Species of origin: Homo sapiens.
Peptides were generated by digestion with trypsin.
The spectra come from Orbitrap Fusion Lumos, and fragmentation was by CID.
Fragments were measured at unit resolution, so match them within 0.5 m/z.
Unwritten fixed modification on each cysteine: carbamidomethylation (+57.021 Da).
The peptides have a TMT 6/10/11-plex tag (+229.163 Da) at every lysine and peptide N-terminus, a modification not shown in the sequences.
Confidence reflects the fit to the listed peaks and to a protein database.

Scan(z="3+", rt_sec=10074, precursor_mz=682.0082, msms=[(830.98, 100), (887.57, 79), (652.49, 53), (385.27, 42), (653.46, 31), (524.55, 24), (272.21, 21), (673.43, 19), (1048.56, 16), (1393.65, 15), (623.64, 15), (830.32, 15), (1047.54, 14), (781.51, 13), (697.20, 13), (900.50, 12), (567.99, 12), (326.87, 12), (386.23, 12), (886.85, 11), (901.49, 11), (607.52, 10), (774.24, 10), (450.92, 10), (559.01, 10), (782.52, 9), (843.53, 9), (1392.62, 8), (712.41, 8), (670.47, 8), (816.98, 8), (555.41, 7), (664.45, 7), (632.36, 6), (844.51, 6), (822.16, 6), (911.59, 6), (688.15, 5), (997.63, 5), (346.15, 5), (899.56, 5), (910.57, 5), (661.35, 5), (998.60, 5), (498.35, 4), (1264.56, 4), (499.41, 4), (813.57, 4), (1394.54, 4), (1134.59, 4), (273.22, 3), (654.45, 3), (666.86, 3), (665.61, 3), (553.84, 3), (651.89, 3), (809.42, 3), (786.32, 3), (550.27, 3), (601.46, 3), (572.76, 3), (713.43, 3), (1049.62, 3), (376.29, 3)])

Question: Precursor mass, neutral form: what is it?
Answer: That works out to 2043.003 Da: (m/z − 1.00728) × 3.

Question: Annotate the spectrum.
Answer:
272.21	y2
326.87	y6++
385.27	y3
386.23	y3 iso1
450.92	b6++
498.35	y4
524.55	b7++
555.41	y5
559.01	b8-H2O++
567.99	b8++
572.76	y10++
601.46	y11++
632.36	b9++
652.49	y6
666.86	y12++
697.20	b10++
712.41	b4
713.43	b4 iso1
774.24	b12++ or y14-H2O++
781.51	y7
830.32	b13++
843.53	b5
844.51	b5 iso1
886.85	b14++
900.50	b6
910.57	y8
997.63	y9
1047.54	b7
1134.59	b8
1392.62	b10

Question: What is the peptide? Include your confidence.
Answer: SYTMMGFSEEPGIIPR
Estimated confidence: very high, 99%

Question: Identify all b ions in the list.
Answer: b4, b5, b6, b7, b8, b9, b10, b13 and b14.

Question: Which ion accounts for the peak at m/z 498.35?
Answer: m/z 498.35, ion y4, the last 4 residues (IIPR), charge 1+.

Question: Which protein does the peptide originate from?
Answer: Kinesin-like protein KIF14 (KIF14, Q15058), residues 454 to 469.

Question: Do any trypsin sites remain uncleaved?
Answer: No, none.